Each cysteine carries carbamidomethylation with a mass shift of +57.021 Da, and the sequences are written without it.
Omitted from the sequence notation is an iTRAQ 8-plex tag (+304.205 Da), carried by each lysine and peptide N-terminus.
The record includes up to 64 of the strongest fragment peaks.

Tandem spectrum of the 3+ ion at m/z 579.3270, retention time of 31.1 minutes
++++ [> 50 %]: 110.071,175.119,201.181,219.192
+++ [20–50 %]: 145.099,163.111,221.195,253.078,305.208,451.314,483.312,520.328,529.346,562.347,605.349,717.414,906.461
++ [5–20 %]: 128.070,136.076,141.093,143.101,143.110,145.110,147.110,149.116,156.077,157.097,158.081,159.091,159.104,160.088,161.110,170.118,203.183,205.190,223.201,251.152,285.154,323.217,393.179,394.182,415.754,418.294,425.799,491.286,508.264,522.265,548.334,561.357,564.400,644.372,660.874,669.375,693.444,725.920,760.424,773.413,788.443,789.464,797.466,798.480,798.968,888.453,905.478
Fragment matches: [(110.071, "H immonium"), (159.091, "W immonium"), (415.754, "y4++"), (451.314, "y1+"), (522.265, "b7++"), (548.334, "b3+"), (562.347, "y2-H2O+"), (605.349, "b4+"), (693.444, "y3+"), (773.413, "b5-H2O+"), (888.453, "b6-H2O+"), (906.461, "b6+")]
Possible identities:
  TAAGWDHIEK - good
Theoretical neutral mass: 1734.9514 Da
Precursor error: +4.4 ppm
Explained intensity: 26%
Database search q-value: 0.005
Organism: Penaeus vannamei
Residues the ladder does not order: T1-A3, W5-D6, I8-E9

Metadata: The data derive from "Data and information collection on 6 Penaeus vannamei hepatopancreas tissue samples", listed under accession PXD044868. Biological source: Penaeus vannamei. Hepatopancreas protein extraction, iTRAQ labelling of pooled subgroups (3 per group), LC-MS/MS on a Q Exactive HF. The sample: material: hepatopancreas; treatment: white spot syndrome virus infection; time: 12 h post infection. The digesting enzyme was trypsin. The instrument used was Q Exactive HF.